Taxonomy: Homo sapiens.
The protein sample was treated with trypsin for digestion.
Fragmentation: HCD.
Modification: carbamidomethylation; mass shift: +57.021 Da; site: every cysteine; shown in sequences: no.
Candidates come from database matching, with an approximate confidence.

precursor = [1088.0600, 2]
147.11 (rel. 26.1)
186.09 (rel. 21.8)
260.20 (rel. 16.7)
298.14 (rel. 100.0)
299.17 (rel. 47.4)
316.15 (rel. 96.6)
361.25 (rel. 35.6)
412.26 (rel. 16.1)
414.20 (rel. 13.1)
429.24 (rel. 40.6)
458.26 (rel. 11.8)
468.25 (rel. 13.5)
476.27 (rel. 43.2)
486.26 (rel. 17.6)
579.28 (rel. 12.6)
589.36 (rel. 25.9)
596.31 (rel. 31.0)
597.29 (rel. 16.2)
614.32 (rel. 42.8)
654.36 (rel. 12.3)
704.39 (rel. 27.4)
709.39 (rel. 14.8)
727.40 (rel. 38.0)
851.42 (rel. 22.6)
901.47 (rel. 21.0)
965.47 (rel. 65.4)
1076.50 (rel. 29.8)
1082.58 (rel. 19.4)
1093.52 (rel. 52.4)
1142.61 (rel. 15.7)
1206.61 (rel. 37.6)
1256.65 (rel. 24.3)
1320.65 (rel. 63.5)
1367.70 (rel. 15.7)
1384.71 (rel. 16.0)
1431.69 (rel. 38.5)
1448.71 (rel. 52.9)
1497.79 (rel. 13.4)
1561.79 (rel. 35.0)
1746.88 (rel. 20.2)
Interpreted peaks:
147.11	y1
260.20	y2
361.25	y3
476.27	y4
589.36	y5
704.39	y6
851.42	y7
965.47	y8
1093.52	y9
1206.61	y10
1320.65	y11
1448.71	y12
1561.79	y13
1746.88	y15
316.15	b3
429.24	b4
486.26	b5
614.32	b6
727.40	b7
1082.58	b10
458.26	y4-18
901.47	y8-64
1076.50	y9-17
1142.61	y10-64
1256.65	y11-64
1384.71	y12-64
1431.69	y12-17
298.14	b3-18
468.25	b5-18
596.31	b6-18
597.29	b6-17
709.39	b7-18
186.09	internal-GQ
299.17	internal-LGQ
412.26	internal-ILGQ
Potential peptides:
1) DSILGQIQNLQNM(ox)DLDTIK	confident
Modified residues: oxidation on M13
Theoretical neutral mass: 2174.0889 Da
Precursor error: +7.6 ppm
Matched intensity: 95%
Taxon: Homo sapiens
Residues whose order the peaks leave open: D1-I3